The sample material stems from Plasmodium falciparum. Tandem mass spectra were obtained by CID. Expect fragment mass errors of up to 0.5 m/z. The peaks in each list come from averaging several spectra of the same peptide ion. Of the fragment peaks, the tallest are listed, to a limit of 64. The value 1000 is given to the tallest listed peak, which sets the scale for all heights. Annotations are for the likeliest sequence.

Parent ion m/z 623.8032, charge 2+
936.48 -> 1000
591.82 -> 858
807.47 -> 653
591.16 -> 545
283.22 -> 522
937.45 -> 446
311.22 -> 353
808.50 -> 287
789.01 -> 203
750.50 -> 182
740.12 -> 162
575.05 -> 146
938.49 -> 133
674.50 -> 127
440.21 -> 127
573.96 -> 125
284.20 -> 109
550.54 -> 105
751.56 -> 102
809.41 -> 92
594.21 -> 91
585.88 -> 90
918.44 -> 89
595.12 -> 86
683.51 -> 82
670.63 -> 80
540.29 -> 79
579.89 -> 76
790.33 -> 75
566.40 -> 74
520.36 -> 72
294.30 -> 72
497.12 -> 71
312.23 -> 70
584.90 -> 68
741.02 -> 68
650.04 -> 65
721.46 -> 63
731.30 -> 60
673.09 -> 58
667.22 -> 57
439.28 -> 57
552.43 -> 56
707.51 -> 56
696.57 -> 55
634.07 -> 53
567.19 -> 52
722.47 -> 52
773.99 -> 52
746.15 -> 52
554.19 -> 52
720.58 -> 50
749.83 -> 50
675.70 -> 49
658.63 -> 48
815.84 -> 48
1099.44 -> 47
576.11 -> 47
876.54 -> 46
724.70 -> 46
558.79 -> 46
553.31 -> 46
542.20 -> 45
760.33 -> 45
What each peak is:
439.28  y3+
540.29  y4+
750.50  y6+
807.47  y7+
936.48  y8+
550.54  y9++
311.22  b2+
440.21  b3+
497.12  b4+
594.21  b5+
707.51  b6+
918.44  y8-H2O+
283.22  a2+
751.56  y6+ 13C
937.45  y8+ 13C
Leading candidate: FYEGPLTYEK [firm, 99%]
Formula: C60H83N11O18
Intensity explained: 44%